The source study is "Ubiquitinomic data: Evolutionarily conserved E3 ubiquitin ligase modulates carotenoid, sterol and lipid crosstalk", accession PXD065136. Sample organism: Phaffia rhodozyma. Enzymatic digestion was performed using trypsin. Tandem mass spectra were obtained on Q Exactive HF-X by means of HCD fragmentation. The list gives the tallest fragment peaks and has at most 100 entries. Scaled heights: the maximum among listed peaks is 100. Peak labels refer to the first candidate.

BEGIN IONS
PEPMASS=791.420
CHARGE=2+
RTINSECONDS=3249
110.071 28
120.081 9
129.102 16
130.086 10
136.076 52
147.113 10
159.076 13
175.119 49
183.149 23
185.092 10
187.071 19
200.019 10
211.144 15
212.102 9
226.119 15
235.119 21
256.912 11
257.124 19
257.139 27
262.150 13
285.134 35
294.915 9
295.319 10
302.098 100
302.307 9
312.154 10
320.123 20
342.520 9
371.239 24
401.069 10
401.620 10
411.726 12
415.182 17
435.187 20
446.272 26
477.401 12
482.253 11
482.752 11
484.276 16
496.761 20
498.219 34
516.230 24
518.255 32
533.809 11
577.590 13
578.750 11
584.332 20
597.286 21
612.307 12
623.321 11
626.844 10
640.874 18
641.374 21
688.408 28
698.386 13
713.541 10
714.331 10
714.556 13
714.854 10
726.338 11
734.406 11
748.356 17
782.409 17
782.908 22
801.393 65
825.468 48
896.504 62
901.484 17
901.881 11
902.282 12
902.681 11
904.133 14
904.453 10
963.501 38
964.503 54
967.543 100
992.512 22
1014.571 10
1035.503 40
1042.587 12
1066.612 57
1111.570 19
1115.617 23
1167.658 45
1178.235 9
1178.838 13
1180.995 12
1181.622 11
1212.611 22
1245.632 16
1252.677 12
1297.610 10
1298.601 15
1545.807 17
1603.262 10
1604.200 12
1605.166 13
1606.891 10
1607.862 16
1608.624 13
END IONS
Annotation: 175.119 is y(1) +R, 262.150 is y(2) +S, 446.272 is y(4) +AL, 688.408 is y(5) +K(gg), 825.468 is y(6) +H, 896.504 is y(7) +A, 967.543 is y(8) +A, 484.276 is y(8)^2, 1066.612 is y(9) +V, 533.809 is y(9)^2, 1167.658 is y(10) +T, 584.332 is y(10)^2, 640.874 is y(11)^2 +L, 698.386 is y(12)^2 +D, 187.071 is b(2) +DA, 302.098 is b(3) +D, 415.182 is b(4) +L, 516.230 is b(5) +T, 498.219 is b(5)-18, 597.286 is b(6)-18, 159.076 is a(2), 782.409 is precursor-18^2, 782.908 is precursor-17^2, 110.071 is Imm-H, 641.374 is y(11)^2 iso1
Possible peptides:
1) DADLTVAAHK(gg)ALSR | confident
Molecular formula: C66H112N22O23 | Matched intensity: 40% | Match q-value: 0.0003 | Protein: Tfiid and saga subunit (A0A0F7SI55) | Protein positions: 1422-1435 | Protein's organism: Phaffia rhodozyma | Observed mass: 1580.825 Da